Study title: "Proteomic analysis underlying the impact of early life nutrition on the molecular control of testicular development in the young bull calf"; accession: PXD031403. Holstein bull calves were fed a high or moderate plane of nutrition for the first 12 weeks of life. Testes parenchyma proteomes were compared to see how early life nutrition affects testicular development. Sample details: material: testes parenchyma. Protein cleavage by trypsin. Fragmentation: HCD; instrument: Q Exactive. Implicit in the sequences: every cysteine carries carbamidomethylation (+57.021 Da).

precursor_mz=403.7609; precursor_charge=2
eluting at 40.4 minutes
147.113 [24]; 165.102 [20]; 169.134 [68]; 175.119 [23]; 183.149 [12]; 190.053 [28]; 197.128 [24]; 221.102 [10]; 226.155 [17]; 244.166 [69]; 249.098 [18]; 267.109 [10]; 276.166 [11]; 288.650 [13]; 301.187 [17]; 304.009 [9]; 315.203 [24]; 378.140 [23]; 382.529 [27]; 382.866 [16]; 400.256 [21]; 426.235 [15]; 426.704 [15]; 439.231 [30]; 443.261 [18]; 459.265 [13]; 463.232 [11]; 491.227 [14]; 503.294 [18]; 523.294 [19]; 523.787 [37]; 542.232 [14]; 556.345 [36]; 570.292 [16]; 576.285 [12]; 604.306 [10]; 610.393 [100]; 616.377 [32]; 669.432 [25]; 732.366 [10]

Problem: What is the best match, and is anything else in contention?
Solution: PVPIVGPK
Est. probability: 0.98

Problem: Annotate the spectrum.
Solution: [(147.113, "y1"), (169.134, "a2"), (197.128, "b2"), (226.155, "y2-H2O"), (244.166, "y2"), (301.187, "y3"), (400.256, "y4"), (610.393, "y6")]

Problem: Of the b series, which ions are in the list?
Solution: b2.

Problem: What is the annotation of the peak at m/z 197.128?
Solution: At m/z 197.128: b2, corresponding to the first 2 residues (PV), charge 1+.